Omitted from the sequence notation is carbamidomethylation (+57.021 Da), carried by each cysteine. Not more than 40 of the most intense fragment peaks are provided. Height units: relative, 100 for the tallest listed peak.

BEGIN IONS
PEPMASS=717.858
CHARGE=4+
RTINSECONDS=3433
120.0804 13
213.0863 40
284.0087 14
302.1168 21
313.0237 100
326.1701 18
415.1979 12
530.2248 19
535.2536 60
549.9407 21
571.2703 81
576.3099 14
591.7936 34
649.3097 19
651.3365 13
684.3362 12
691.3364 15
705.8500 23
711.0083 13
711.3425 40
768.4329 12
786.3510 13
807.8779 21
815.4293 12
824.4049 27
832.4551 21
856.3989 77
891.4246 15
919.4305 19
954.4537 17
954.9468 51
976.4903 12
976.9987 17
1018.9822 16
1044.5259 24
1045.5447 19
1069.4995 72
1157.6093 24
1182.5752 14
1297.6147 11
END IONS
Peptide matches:
1. EKLSNFLPDLPGM[Oxidation]IDLPGSHDNSSLR | 90%
Mods: oxidation on M13
Calculated monoisotopic mass: 2867.4124 Da
Bonds covered: 10 of 25
Protein match: Mediator of RNA polymerase II transcription subunit 19 (MED19, A0JLT2)
Location: 103-128
Observed mass: 2867.403 Da
What each peak is:
  120.0804 imm(F)
  213.0863 internal PD
  302.1168 internal PGM[Oxidation]
  326.1701 internal LPD
  415.1979 internal LPGM[Oxidation]
  530.2248 internal PGM[Oxidation]ID
  535.2536 y10++
  571.2703 y16+++
  576.3099 y5
  591.7936 y11++
  649.3097 y12++
  691.3364 y6
  705.8500 y13++
  807.8779 y15++
  815.4293 b7-NH3
  824.4049 y16-CH4SO++
  832.4551 b7
  856.3989 y16++
  1018.9822 y19++
  1044.5259 b9
  1069.4995 y10
  1157.6093 b10
  1182.5752 y11
  1297.6147 y12

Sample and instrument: The sample is from Homo sapiens. For digestion, trypsin was used. The peptide ions were fragmented by HCD.